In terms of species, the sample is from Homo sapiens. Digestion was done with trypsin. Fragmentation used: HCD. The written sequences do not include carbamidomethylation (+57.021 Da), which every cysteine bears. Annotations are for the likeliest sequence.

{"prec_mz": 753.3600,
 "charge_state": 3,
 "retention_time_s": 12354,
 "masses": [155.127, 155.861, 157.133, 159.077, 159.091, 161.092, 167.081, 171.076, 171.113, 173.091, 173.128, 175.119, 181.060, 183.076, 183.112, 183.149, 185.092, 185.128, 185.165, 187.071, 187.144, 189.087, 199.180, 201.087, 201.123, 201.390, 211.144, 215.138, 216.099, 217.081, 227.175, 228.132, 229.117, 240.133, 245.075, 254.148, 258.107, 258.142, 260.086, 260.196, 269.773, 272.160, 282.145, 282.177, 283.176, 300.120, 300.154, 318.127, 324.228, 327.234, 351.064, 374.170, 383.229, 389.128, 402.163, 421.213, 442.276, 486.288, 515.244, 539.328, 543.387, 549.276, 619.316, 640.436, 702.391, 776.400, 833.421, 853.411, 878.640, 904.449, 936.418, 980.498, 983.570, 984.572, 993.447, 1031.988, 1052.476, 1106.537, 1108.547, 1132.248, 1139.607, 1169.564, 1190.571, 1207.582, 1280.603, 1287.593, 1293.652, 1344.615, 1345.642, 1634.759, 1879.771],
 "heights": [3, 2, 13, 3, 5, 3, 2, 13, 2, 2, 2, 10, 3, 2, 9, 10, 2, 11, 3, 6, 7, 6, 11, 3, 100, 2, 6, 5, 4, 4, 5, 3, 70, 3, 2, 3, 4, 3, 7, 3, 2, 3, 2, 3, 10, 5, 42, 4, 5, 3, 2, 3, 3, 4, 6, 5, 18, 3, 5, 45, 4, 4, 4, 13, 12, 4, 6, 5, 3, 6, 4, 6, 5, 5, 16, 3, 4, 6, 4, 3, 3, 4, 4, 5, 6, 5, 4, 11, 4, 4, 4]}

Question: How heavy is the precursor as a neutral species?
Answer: Result 2257.058 Da; calc: (m/z − 1.00728) × 3.

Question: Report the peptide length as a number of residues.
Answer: Number of residues: 21.

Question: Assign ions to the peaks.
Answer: a2 = 201.123, int GVA = 228.132, b2 = 229.117, y2 = 260.196, a3 = 272.160, b3-H2O = 282.145, b3 = 300.154, int SEGD = 389.128, y4 = 549.276, y7 = 776.400, y8 = 936.418, y9 = 993.447, y10 = 1106.537, y11-NH3 = 1190.571, y11 = 1207.582, y12 = 1344.615

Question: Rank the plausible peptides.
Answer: DLALSEGDIHTLGCGVAQ[Deamidated]CLK
How sure: 0.90